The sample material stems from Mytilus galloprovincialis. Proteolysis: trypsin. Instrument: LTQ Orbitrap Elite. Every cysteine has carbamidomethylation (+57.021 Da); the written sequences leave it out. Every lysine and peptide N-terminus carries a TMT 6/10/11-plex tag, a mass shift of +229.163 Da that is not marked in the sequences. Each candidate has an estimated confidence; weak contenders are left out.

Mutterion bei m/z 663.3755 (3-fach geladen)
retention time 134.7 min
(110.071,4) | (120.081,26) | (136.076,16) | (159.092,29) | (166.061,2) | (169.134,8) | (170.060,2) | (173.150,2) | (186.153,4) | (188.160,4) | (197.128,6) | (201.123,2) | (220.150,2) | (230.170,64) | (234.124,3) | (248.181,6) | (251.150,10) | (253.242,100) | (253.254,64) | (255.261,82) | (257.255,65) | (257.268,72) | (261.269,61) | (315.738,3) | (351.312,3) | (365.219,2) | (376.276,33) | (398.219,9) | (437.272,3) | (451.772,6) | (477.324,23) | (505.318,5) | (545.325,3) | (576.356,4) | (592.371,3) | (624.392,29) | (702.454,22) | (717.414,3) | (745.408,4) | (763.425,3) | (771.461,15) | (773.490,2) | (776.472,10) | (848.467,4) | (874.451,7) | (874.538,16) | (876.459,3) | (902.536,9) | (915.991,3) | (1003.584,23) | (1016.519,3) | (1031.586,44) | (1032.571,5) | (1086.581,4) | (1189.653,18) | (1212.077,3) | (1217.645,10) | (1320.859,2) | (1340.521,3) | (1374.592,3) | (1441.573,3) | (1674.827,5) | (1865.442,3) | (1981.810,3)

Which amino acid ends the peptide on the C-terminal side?
It is lysine (K).

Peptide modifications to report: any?
No, nothing to report.

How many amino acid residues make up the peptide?
10 residues long.

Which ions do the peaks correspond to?
376.276	y1
477.324	y2
624.392	y3
771.461	y4
1086.581	y6
702.454	b2
773.490	b3
902.536	b4
451.772	b4^2
1031.586	b5
874.538	a4
1003.584	a5
120.081	immonium F
159.092	immonium W
230.170	whole tag

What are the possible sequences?
KDAEEWFFTK
Conf.: high, 99%
Other contenders: none found

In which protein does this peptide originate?
Keratin, type I cytoskeletal 14 (KRT14, P02533, Homo sapiens), residues 300 to 309.